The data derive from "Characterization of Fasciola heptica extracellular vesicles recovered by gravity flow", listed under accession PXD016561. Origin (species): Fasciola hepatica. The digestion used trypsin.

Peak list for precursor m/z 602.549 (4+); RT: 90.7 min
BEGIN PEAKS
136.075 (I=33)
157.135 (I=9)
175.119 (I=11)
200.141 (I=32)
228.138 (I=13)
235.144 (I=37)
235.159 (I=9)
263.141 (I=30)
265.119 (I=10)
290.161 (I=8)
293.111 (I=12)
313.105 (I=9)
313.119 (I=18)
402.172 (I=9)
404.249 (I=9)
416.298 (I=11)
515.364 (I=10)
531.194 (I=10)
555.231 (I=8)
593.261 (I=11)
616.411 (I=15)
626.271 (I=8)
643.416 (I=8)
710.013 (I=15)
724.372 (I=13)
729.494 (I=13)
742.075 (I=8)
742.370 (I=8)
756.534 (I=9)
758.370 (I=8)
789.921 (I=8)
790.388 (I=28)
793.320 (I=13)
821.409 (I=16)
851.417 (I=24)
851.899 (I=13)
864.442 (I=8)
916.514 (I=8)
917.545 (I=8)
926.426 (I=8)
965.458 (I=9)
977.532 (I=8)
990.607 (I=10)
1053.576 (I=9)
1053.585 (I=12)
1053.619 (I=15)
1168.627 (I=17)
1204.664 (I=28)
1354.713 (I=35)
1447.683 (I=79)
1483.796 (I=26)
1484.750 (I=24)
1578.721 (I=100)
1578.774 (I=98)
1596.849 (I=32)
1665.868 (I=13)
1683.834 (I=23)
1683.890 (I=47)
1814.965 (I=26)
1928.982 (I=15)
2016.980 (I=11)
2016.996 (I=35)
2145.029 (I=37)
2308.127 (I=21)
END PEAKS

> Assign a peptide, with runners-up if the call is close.
VYESNMSLESVDHC(cam)LQVIKR
Confidence in the match: 0.99

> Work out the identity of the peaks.
136.075 imm Y; 175.119 y1+; 200.141 y3-NH3++; 235.144 a2+; 263.141 b2+; 416.298 y3+; 515.364 y4+; 593.261 b5+; 643.416 y5+; 789.921 y13-H2O++; 793.320 b7-H2O+; 1053.585 y8+; 1168.627 y9+; 1354.713 y11+; 1483.796 y12+; 1596.849 y13+; 1665.868 y14-H2O+; 1683.890 y14+; 1928.982 y16+; 2145.029 y18+; 2308.127 y19+

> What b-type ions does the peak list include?
b2 and b5.

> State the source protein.
Tegumental protein (D915_005062, A0A4E0R6U0), residues 84 to 103.